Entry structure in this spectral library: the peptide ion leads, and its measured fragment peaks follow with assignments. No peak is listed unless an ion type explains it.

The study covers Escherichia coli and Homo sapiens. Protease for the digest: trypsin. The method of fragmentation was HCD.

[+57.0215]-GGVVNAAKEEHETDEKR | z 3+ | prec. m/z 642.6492
(102.06; 7) imm. E
(110.07; 17) imm. H
(112.09; 3) imm. R-NH3
(144.08; 29) a2
(158.09; 5) y1-NH3
(172.07; 100) b2
(175.12; 30) y1
(186.09; 7) internal-NA
(186.12; 3) internal-VN-CO
(200.14; 5) internal-AK
(214.12; 12) internal-VN
(243.14; 10) a3
(249.10; 3) internal-EH-H2O
(257.13; 6) internal-NAA
(267.11; 4) internal-EH
(271.14; 40) b3
(285.16; 7) internal-VNA
(303.21; 24) y2
(356.19; 5) internal-VNAA
(370.21; 3) b4
(432.26; 14) y3
(457.72; 4) y7++
(458.22; 5) internal-AKEE
(522.24; 5) y8++
(547.27; 4) y4
(552.61; 3) y14+++
(575.30; 3) b11++
(586.76; 4) y9++
(604.63; 3) y16+++
(636.98; 5) prec-NH3+++
(639.80; 3) b12++
(648.33; 14) y5
(650.81; 4) y10++
(651.31; 5) y10++ iso1
(686.33; 16) y11++
(712.84; 3) y12-H2O++
(721.85; 16) y12++
(770.36; 9) y13-NH3++
(777.38; 14) y6
(778.87; 33) y13++
(819.39; 4) y14-H2O++
(819.90; 10) y14-NH3++
(828.40; 36) y14++
(877.93; 6) y15++
(906.44; 3) y16++
(914.43; 13) y7
(1012.51; 3) b10
(1043.47; 11) y8
(1172.51; 15) y9
(1300.60; 5) y10
Probability: 90%